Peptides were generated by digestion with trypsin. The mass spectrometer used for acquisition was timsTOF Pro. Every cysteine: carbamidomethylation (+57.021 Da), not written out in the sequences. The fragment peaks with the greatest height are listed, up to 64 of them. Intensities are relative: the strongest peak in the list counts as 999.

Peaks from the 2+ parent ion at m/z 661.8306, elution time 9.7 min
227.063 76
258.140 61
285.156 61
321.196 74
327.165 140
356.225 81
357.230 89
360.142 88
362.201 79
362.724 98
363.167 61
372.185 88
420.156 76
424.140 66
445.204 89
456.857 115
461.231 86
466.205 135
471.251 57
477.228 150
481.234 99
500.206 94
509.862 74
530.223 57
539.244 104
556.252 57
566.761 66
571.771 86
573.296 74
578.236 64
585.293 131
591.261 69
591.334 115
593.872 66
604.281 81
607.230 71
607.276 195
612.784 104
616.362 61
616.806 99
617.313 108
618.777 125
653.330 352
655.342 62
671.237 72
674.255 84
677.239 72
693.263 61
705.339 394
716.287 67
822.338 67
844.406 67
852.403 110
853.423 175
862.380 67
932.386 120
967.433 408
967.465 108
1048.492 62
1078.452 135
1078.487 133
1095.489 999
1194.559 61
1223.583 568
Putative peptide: VKQDFVEDSQK (confidence 99%)
Formula: C57H91N15O21
Calculated mass: 1321.6514 Da
Share of listed intensity explained: 42%
Cleavages seen: 8 of 10
Observed mass: 1321.647 Da
Order not fixed by the main ion series: V6-E7, Q10-K11
Matched peaks:
362.201  y3 +SQK
477.228  y4 +D
705.339  y6 +VE
852.403  y7 +F
967.433  y8 +D
1095.489  y9 +Q
1223.583  y10 +K
356.225  b3 +VKQ
471.251  b4 +D
481.234  b8(2+)
1048.492  b9 +S
258.140  y2-17
1078.452  y9-17
539.244  y9-18(2+)
372.185  KQD internal